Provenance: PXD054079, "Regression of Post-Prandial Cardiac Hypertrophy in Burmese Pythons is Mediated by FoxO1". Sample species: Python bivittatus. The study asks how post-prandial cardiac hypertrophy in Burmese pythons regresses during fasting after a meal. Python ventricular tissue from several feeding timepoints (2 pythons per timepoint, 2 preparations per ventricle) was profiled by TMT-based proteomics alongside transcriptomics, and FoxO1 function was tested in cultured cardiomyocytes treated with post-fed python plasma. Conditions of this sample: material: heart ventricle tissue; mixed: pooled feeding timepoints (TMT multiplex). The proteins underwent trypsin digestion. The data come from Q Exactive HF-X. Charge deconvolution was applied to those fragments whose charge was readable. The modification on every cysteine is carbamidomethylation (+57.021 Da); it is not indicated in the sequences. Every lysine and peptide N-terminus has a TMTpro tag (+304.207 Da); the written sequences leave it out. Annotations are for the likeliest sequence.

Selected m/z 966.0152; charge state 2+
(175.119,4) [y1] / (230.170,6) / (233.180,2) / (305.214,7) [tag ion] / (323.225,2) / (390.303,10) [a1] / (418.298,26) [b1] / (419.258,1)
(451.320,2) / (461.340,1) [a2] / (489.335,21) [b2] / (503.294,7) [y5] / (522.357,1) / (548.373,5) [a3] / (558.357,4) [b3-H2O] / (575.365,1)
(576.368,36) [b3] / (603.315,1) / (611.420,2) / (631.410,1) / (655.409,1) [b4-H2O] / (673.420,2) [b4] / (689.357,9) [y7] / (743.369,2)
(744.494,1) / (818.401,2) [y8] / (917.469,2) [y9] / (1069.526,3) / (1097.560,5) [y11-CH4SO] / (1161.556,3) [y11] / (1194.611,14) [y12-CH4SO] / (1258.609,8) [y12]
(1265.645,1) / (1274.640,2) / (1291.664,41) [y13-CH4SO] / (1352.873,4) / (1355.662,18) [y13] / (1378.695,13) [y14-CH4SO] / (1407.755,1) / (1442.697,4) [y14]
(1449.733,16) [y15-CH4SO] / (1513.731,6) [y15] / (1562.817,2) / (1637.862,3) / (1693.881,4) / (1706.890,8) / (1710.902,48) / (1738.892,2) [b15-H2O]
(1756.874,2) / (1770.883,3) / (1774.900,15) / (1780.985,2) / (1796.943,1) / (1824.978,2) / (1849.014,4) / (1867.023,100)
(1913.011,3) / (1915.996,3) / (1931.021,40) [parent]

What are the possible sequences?
- LASPPPM(ox)VEGEGLASR [0.99]

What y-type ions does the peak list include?
y1, y5, y7, y8, y9, y11, y12, y13, y14 and y15.

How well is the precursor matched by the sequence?
The expected m/z is 966.0150, making the error +0.2 ppm.

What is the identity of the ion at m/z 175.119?
The signal at m/z 175.119 is annotated y1: the last residue (R), charge 1+.